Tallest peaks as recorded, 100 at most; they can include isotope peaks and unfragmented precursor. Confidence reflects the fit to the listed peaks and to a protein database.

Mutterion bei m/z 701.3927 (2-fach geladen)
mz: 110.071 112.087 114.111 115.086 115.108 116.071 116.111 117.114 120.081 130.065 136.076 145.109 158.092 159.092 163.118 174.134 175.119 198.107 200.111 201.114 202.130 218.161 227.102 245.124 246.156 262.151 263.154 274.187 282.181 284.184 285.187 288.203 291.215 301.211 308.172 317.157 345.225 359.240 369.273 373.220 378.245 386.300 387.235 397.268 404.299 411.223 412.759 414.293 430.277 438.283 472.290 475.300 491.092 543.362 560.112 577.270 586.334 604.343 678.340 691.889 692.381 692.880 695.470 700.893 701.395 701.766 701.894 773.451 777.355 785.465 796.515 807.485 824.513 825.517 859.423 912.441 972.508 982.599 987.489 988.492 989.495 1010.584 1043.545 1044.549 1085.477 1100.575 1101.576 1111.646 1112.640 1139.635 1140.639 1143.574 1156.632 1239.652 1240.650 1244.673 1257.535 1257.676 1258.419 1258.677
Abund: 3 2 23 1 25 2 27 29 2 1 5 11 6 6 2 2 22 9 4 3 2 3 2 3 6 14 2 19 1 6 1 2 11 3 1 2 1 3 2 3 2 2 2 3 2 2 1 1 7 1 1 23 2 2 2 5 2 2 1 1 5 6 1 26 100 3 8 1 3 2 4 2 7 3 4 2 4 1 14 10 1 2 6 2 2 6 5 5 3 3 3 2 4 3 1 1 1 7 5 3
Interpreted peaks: y1 +R at 175.119, y2 +V at 274.187, y7 at 859.423, y8 +L at 972.508, y9 +A at 1043.545, y10 +I at 1156.632, b1 +(itraq4)-T at 246.156, b2 +I at 359.240, b3 +A at 430.277, b4 +L at 543.362, b6 +NQ at 785.465, y1-NH3 at 158.092, a1 at 218.161, precursor-H2O²⁺ at 692.381, precursor-NH3²⁺ at 692.880, precursor²⁺ at 701.395, immonium R-NH3 at 112.087, cleaved tag at 145.109, tag reporter at 114.111, tag reporter at 115.108, tag reporter at 116.111, tag reporter at 117.114, precursor²⁺ isotope at 701.894, y9 isotope at 1044.549
Candidate sequences:
1. (itraq4)-TIALNQVEDVR, probability 0.95
Calculated monoisotopic mass: 1400.7745 Da; Error: -2.6 ppm; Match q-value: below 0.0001; Protein match: Mitochondrial import inner membrane translocase subunit TIM50 (Timm50, Q9D880); Protein positions: 285-295; Precursor neutral mass: 1400.771 Da

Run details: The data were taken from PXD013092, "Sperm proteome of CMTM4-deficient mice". The sample material stems from Mus musculus. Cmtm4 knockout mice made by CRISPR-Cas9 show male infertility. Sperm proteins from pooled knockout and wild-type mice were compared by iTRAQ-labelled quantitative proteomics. Recorded for this sample: material: sperm; itraq mix: Cmtm4 knockout and wild type. Proteolytic enzyme: trypsin. The mass spectrometer used for acquisition was Q Exactive.